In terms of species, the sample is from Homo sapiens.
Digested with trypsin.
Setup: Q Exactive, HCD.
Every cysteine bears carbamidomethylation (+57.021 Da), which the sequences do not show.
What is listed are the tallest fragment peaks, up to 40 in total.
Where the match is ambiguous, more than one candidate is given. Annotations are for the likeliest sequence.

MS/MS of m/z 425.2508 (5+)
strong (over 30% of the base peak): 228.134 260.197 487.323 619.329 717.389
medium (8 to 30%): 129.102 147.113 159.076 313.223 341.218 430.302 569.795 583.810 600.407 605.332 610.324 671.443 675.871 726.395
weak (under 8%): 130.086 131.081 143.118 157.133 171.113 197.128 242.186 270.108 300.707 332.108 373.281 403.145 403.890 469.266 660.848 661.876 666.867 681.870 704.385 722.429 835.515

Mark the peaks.
m/z 147.11: y1 +K
m/z 260.20: y2 +L
m/z 373.28: y3 +I
m/z 430.30: y4 +G
m/z 487.32: y5 +G
m/z 600.41: y6 +L
m/z 300.71: y6^2
m/z 671.44: y7 +A
m/z 159.08: b2 +AS
m/z 403.15: b4 +ED
m/z 569.80: b11^2
m/z 619.33: b12^2 +V
m/z 675.87: b13^2 +L
m/z 726.40: b14^2 +T
m/z 129.10: y1-H2O
m/z 130.09: y1-NH3
m/z 242.19: y2-H2O
m/z 270.11: b3-H2O
m/z 610.32: b12-H2O^2
m/z 666.87: b13-H2O^2
m/z 717.39: b14-H2O^2
m/z 131.08: a2
m/z 143.12: internal-LG-CO
m/z 171.11: internal-LG
m/z 228.13: internal-LGG
m/z 332.11: internal-SED
m/z 341.22: internal-LGGI

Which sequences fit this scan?
ASEDLKKHGATVLTALGGILK
Certainty: high, 99%

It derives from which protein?
Myoglobin (MB, P02144), residues 58 to 78.

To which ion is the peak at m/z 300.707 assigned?
At m/z 300.707 the ion is y6^2, which denotes the last 6 residues (LGGILK), charge 2+.